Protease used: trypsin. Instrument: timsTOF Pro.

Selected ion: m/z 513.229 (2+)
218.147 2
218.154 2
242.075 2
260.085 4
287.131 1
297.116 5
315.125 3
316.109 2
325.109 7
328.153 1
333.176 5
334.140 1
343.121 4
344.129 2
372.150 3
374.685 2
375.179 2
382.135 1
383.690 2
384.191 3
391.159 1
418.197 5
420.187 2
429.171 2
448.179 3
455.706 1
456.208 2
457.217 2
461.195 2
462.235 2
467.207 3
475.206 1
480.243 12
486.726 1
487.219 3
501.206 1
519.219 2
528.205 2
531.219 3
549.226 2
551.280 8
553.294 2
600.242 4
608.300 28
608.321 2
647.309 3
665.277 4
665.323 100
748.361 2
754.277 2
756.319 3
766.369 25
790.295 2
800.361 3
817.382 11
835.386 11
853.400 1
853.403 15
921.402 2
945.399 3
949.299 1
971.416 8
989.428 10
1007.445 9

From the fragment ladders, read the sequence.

Neutral precursor mass: 1024.443 Da, from m/z 513.229 at charge 2+.

From the C-terminus, the y series, with water plus one proton (19.018) as its origin:
y2 218.147: +199.129 = a mass that would fit A + K
y3 333.176: +115.029 = D
y4 480.243: +147.067 = F
y5 551.280: +71.037 = A
y6 608.300: +57.020 = G
y7 665.323: +57.023 = G
y8 766.369: +101.046 = T
y9 853.403: +87.034 = S
Subtracting the last y ion from MH+: 172.05 = a mass that would fit D + G

Reading, N- to C-terminus: <gap 172.05>STGGAFD<gap 199.129> (unresolved stretches are given as masses).

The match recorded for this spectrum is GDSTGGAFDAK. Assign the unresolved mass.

Gap 172.05 -> GD (172.048)
Gap 199.129 -> AK (199.132)
Total: 1024.446 Da calculated, 1024.443 Da from the precursor.

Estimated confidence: 99%
Annotated peaks: 218.147 y2, 242.075 b3-H2O, 260.085 b3, 333.176 y3, 334.140 internal AFD, 343.121 b4-H2O, 374.685 y8-H2O++, 375.179 y8-NH3++, 383.690 y8++, 391.159 internal GAFD, 418.197 y9-H2O++, 462.235 y4-H2O, 480.243 y4, 528.205 b7-H2O, 551.280 y5, 608.300 y6, 647.309 y7-H2O, 665.323 y7, 748.361 y8-H2O, 766.369 y8, 790.295 b9-H2O, 835.386 y9-H2O, 853.403 y9